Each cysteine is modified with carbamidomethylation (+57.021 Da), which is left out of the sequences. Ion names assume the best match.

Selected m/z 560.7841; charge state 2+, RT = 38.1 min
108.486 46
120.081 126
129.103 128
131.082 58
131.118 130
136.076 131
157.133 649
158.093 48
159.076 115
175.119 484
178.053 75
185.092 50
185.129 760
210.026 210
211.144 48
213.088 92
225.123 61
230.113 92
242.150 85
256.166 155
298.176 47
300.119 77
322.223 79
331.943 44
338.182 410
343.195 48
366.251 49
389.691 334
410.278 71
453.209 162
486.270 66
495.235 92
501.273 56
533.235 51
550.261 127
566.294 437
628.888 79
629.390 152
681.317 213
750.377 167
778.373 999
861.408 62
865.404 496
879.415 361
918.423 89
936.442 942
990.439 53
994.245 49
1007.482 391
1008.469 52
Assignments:
* 175.119 = y1 +R
* 453.209 = y3 +YD
* 566.294 = y4 +I
* 681.317 = y5 +D
* 778.373 = y6 +P
* 389.691 = y6++
* 865.404 = y7 +S
* 936.442 = y8 +A
* 1007.482 = y9 +A
* 185.129 = b2 +LA
* 256.166 = b3 +A
* 343.195 = b4 +S
* 158.093 = y1-NH3
* 918.423 = y8-H2O
* 495.235 = y9-H2O++
* 157.133 = a2
* 131.082 = internal AS-CO
* 159.076 = internal AS
* 185.092 = internal SP
* 213.088 = internal PD
* 230.113 = internal AAS
* 300.119 = internal SPD
* 136.076 = imm. Y
Proposed peptide: LAASPDIYDR (firm)
Mods: none
Formula: C49H77N13O17
Monoisotopic mass: 1119.5560 Da
Precursor error: -2.1 ppm
Share of listed intensity explained: 71%
Cleavages seen: 8 of 9
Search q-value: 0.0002
Order not shown by the fragments: Y8-D9

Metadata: Enzymatic digestion was performed using trypsin. Acquired on Q Exactive with HCD.